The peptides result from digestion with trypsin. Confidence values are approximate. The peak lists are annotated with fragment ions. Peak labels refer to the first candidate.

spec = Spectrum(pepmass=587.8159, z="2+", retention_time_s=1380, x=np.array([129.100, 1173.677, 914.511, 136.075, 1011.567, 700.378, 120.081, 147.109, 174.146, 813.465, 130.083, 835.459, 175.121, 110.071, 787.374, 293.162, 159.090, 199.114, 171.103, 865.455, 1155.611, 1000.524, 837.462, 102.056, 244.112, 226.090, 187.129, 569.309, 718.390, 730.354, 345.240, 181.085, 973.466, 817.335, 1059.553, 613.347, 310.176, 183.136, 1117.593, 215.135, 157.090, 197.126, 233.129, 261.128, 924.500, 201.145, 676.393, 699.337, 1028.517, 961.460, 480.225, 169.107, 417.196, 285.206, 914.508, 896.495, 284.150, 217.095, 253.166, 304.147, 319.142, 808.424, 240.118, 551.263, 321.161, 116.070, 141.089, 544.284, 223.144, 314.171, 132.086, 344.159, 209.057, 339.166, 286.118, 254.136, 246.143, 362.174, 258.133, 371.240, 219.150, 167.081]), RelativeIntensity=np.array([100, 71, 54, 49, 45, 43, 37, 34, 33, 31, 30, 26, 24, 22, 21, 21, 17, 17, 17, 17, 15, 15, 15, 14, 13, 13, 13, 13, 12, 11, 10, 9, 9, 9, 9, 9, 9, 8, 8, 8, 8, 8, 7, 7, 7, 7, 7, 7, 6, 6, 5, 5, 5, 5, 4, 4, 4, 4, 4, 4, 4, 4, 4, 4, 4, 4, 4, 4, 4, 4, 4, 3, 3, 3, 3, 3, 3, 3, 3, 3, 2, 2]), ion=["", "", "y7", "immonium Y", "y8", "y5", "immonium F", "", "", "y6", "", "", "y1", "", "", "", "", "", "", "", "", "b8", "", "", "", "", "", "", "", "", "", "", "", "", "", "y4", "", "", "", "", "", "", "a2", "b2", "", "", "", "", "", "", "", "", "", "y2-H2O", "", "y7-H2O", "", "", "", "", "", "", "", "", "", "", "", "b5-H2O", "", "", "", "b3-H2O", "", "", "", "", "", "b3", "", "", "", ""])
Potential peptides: {"YPTLSFYKR": 0.99}
Modifications: none | Molecular formula: C57H83N13O14 | Error: -0.8 ppm | Backbone bonds with an ion: 6 of 8 | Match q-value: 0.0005 | Neutral mass: 1173.617 Da | Residues the ladder does not order: F6-K8